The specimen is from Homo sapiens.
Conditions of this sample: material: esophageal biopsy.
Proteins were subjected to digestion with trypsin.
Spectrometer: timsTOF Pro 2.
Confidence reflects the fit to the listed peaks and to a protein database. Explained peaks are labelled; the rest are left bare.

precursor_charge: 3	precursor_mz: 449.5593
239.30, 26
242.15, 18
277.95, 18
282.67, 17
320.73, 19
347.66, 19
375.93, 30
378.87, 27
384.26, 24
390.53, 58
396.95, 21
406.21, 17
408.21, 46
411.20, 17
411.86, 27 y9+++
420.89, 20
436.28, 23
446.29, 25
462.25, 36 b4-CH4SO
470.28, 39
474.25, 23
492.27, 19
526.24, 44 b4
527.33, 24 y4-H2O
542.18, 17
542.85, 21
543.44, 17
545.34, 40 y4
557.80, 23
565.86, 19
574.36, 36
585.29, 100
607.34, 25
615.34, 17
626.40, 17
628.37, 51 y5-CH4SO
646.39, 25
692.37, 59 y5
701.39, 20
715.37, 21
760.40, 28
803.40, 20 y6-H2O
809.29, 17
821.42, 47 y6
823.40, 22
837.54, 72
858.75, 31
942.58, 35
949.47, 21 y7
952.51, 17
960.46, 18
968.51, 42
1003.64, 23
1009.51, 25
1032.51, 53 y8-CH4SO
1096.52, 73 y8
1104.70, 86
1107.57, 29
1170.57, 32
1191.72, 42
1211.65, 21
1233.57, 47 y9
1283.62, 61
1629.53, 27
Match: IHM(ox)QEM(ox)ELKR - high, 99%
Modified residues: oxidation on M3 and oxidation on M6
Elemental formula: C55H95N17O18S2
Calculated mass: 1345.6482 Da
Precursor mass error: +5.8 ppm
Explained intensity: 27%
Bonds covered: 6 of 9
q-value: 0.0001
Protein match: RalBP1-associated Eps domain-containing protein 1 (REPS1, Q96D71)
Order taken from the database: E7-R10